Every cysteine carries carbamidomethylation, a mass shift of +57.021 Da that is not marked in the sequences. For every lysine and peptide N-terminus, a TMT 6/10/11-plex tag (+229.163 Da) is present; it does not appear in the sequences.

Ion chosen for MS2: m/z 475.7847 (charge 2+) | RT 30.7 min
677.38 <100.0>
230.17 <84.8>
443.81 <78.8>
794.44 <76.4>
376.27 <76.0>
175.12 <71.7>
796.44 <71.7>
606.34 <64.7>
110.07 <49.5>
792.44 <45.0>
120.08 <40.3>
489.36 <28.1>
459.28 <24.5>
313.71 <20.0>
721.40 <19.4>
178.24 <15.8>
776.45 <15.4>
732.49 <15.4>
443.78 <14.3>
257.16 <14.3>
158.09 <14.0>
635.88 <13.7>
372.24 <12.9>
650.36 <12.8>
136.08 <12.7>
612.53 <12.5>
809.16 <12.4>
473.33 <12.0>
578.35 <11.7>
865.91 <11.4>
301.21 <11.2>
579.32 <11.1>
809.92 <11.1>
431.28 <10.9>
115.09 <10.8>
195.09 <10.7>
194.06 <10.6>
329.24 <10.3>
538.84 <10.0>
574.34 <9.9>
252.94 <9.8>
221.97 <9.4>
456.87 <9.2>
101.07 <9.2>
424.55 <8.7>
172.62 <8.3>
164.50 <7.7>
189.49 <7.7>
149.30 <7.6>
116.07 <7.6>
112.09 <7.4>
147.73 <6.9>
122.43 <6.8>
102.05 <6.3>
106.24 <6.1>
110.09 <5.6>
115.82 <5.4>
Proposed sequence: AASFAVR
Match confidence: 0.98
Modifications: only the fixed ones
Calculated monoisotopic mass: 949.5548 Da
Mass error: +0.0 ppm
Protein's organism: Felis catus
Neutral mass: 949.555 Da
Stretches of unproven order: none
Interpreted peaks: 112.09 [immonium R-NH3], 120.08 [immonium F], 158.09 [y1-NH3], 175.12 [y1], 230.17 [cleaved tag], 257.16 [y2-NH3], 301.21 [b1], 372.24 [b2], 431.28 [a3], 459.28 [b3], 578.35 [a4], 579.32 [y5], 606.34 [b4], 650.36 [y6], 677.38 [b5], 776.45 [b6]

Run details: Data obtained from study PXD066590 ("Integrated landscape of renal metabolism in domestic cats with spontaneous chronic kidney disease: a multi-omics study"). Species of origin: Felis catus. The sample: material: kidney medulla. Peptides were generated by digestion with trypsin. For these measurements the instrument was Orbitrap Fusion Lumos.